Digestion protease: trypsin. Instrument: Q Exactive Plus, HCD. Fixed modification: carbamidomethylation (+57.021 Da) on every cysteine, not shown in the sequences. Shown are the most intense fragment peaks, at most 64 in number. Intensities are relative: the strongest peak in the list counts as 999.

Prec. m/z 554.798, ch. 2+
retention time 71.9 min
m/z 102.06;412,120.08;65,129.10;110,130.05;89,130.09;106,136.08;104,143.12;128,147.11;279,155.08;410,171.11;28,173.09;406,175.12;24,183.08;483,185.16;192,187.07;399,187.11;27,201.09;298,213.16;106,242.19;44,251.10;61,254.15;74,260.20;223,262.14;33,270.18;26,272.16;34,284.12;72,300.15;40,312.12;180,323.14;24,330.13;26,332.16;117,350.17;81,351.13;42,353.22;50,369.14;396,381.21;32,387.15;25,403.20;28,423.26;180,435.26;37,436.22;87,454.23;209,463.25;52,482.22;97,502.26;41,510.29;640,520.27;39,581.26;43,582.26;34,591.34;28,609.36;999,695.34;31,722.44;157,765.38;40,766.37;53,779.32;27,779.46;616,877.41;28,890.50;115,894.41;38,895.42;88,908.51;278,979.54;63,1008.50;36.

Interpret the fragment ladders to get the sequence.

Neutral precursor mass: 1107.581 Da, from m/z 554.798 at charge 2+.

y ions read from the C-terminal end; the starting point is water plus a proton (19.018):
y1 147.11: +128.09 = K
y2 260.20: +113.09 = L/I
y3 423.26: +163.06 = Y
y4 510.29: +87.03 = S
y5 609.36: +99.07 = V
y6 722.44: +113.08 = L/I
y7 779.46: +57.02 = G
y8 908.51: +129.05 = E
y9 979.54: +71.03 = A
Beyond the last y ion, up to the whole peptide (MH+): 129.05 = E

b series, read from the N-terminus, starting from a proton (1.007):
b2 201.09: +200.08 = a gap that could be A + E
b3 330.13: +129.04 = E
b4 387.15: +57.02 = G

Answer: the peptide is EAEGIVSYLK, with calculated mass 1107.581 Da. Caveat: nothing in these steps tells L from I.

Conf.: 99%
Labelled peaks:
147.11: y1
260.20: y2
423.26: y3
510.29: y4
609.36: y5
722.44: y6
779.46: y7
908.51: y8
979.54: y9
201.09: b2
330.13: b3
387.15: b4
129.10: y1-H2O
130.09: y1-NH3
242.19: y2-H2O
591.34: y5-H2O
890.50: y8-H2O
183.08: b2-H2O
312.12: b3-H2O
369.14: b4-H2O
482.22: b5-H2O
102.06: a1
173.09: a2
143.12: int(GI-CO)
171.11: int(GI)
185.16: int(IV-CO)
187.07: int(EG)
187.11: int(VS)
213.16: int(IV)
251.10: int(SY)
270.18: int(GIV)
300.15: int(EGI)
332.16: int(VSY-H2O)
350.17: int(VSY)
463.25: int(IVSY)
136.08: Y immonium